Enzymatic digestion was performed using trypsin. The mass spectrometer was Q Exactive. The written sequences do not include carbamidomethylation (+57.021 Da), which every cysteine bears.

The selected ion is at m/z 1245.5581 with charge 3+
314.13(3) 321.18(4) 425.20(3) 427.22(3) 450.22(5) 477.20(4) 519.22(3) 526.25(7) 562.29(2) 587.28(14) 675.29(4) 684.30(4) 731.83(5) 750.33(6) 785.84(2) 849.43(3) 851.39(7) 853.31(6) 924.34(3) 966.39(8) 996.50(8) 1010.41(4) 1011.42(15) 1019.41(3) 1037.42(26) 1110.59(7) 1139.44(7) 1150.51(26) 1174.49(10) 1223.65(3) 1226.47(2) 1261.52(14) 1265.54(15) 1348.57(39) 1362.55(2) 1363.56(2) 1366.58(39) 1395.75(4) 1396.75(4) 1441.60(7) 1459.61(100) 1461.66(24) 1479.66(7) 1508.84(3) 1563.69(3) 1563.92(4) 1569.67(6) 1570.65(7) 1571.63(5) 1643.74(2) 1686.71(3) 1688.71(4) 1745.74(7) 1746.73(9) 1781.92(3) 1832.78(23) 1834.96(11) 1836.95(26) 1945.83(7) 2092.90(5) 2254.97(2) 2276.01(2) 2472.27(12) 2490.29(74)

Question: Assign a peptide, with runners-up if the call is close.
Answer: LPSEYCTDAIDTLYFLSGTQPTSYCTYHESSK (98%)

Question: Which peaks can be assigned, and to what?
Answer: 321.18 y3; 450.22 y4; 587.28 y5; 750.33 y6; 851.39 y7; 1011.42 y8; 1174.49 y9; 1261.52 y10; 1362.55 y11; 1459.61 y12; 1688.71 y14; 1745.74 y15; 1832.78 y16; 1945.83 y17; 2092.90 y18; 427.22 b4; 966.39 b8; 1037.42 b9; 1150.51 b10; 1265.54 b11; 1366.58 b12; 1479.66 b13; 2276.01 b20; 1441.60 y12-H2O; 1569.67 y13-H2O; 1570.65 y13-NH3; 785.84 y13-NH3++; 1019.41 b9-H2O; 1348.57 b12-H2O; 1461.66 b13-H2O; 314.13 internal PSE; 477.20 internal PSEY; 1746.73 y15 M+1